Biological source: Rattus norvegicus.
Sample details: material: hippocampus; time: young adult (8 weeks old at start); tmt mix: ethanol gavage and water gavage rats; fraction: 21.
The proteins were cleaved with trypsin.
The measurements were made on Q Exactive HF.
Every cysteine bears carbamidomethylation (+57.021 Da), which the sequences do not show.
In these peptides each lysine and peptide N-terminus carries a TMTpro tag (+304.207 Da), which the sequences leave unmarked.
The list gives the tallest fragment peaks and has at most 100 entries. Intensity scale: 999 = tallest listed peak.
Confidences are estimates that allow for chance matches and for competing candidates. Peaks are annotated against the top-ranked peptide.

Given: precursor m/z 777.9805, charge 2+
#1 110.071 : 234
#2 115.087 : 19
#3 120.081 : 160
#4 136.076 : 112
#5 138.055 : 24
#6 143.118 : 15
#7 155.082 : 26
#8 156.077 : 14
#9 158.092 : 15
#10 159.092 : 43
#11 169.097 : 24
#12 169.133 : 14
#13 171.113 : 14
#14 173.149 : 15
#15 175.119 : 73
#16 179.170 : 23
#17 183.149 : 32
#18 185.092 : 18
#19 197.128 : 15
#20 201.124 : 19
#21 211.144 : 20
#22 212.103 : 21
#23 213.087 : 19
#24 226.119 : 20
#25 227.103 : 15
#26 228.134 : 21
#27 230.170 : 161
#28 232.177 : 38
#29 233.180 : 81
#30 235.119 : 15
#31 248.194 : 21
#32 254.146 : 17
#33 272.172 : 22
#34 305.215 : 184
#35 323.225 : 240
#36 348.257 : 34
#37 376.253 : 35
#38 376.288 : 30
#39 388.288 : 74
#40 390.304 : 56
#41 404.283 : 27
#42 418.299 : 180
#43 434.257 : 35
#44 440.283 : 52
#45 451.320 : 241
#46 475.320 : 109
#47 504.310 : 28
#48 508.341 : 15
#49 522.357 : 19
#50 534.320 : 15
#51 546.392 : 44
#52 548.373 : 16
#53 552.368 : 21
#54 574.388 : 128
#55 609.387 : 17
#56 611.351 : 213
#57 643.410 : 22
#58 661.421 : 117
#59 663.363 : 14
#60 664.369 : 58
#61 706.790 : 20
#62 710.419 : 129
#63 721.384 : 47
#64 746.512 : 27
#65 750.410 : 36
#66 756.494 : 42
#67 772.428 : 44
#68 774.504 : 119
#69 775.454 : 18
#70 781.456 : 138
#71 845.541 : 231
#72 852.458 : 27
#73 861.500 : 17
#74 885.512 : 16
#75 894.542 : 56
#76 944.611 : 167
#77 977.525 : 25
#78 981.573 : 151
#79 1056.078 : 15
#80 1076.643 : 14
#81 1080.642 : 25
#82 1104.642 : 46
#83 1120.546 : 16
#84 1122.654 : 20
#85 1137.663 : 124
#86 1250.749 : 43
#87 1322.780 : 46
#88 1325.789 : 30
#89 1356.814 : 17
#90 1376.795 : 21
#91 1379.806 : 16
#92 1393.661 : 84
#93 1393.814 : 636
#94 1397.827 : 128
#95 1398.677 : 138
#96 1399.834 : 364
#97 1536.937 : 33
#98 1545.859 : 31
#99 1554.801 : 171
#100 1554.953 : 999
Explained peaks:
- 451.320: y1 +K
- 611.351: y2 +C
- 710.419: y3 +V
- 781.456: y4 +A
- 894.542: y5 +L
- 981.573: y6 +S
- 1080.642: y7 +V
- 1137.663: y8 +G
- 418.299: b1 +L
- 475.320: b2 +G
- 574.388: b3 +V
- 661.421: b4 +S
- 774.504: b5 +L
- 845.541: b6 +A
- 944.611: b7 +V
- 1104.642: b8 +C
- 643.410: b4-H2O
- 756.494: b5-H2O
- 390.304: a1
- 546.392: a3
- 746.512: a5
- 1076.643: a8
- 1554.953: prec
- 305.215: whole tag
Possible peptides:
#1 LGVSLAVCK | almost certain
Modifications: only the fixed ones; Chemical formula: C57[13C]14H125N13[15N]4O18S; Calculated monoisotopic mass: 1553.9460 Da; Precursor mass error: +0.3 ppm; Cleavages seen: 8 of 8